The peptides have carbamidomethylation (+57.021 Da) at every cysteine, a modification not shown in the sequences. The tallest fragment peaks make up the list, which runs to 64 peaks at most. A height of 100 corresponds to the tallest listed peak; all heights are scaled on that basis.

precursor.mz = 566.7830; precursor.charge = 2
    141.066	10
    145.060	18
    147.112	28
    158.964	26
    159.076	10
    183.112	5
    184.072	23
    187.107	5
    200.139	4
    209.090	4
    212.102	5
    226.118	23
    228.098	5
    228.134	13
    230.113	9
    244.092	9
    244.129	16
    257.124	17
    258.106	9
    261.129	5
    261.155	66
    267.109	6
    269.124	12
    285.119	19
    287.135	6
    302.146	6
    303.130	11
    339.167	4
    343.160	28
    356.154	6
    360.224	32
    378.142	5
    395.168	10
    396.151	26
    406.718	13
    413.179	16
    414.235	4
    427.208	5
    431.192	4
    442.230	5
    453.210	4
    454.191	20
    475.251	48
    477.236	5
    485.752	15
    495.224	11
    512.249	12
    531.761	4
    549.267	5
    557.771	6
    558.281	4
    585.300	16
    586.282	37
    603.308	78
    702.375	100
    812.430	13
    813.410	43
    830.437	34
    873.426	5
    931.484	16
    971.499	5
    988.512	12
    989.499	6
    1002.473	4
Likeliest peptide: GSGTQVQDVNK (secure, 99%)
Modified residues: none
Formula: C45H77N15O19
Theoretical neutral mass: 1131.5520 Da
Error: -0.5 ppm
Share of listed intensity explained: 76%
Cleavages seen: 9 of 10
Protein: Signal recognition particle protein (ffh, A0A150WJS2)
Location: 404-414
Protein's organism: Bdellovibrio bacteriovorus
Residues the ladder does not order: G1-S2
Peak identities:
mz,ion
141.066,int GT-H2O
145.060,b2
147.112,y1
159.076,int GT
184.072,b3-H2O
200.139,int QV-CO
212.102,int TQ-H2O
228.134,int QV
230.113,int TQ
244.092,int QD
244.129,y2-NH3
261.155,y2
269.124,int GTQ-H2O
285.119,b4-H2O
287.135,int GTQ
303.130,b4
343.160,int VQD
360.224,y3
406.718,y7-H2O^2+
413.179,b5-H2O
431.192,b5
442.230,int VQDV
475.251,y4
485.752,y9-H2O^2+
512.249,b6-H2O
585.300,y5-H2O
586.282,y5-NH3
603.308,y5
702.375,y6
812.430,y7-H2O
813.410,y7-NH3
830.437,y7
931.484,y8
988.512,y9

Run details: Recorded for this sample: organism: Bdellovibrio bacteriovorus; material: cells; extract: whole cell extract; method: Q Exactive, HCD, 120 min gradient. The peptides come from proteins digested with trypsin. Dissociation method: HCD.